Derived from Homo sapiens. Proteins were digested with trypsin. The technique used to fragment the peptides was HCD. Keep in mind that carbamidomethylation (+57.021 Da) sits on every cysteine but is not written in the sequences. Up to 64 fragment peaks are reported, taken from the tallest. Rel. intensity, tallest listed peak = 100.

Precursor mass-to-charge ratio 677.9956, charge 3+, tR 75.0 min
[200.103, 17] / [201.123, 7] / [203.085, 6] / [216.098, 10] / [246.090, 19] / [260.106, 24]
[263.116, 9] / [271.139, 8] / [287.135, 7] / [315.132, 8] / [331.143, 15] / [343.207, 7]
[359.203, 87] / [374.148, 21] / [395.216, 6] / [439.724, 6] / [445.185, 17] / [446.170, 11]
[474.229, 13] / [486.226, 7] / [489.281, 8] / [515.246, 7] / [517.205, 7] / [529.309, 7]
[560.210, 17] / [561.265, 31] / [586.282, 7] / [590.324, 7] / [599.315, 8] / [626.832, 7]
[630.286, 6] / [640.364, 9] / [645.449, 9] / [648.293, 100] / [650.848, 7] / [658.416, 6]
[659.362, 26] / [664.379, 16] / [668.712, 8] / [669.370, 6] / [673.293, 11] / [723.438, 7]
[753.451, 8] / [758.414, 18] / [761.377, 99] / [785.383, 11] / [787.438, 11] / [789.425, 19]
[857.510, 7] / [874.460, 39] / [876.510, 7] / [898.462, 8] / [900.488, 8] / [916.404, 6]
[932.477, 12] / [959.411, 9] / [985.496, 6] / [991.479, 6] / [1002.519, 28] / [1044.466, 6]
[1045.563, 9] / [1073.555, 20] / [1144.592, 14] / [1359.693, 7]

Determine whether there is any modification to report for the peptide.
Yes, this peptide carries carbamylation on the N-terminus.

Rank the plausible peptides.
[Carbamyl]-AMQADISQAAQILSSDPSR
Certainty: 99%
Competing matches: none close

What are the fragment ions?
internal-QA: 200.103
internal-IS: 201.123
internal-SQ: 216.098
b2+: 246.090
internal-MQ: 260.106
internal-QAA: 271.139
internal-SQA: 287.135
internal-QAD: 315.132
internal-MQA: 331.143
y3+: 359.203
b3+: 374.148
b4+: 445.185
internal-MQAD: 446.170
y4+: 474.229
b5+: 560.210
y5+: 561.265
y6-H2O+: 630.286
y6+: 648.293
b6+: 673.293
y7+: 761.377
y8+: 874.460
y9-NH3+: 985.496
y9+: 1002.519
y10+: 1073.555
y11+: 1144.592
y13+: 1359.693

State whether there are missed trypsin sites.
Missed sites: 0.

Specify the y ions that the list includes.
y3, y4, y5, y6, y7, y8, y9, y10, y11 and y13.

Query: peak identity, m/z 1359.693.
The peak at m/z 1359.693 is assigned to y13+, which represents the last 13 residues (SQAAQILSSDPSR), charge 1+.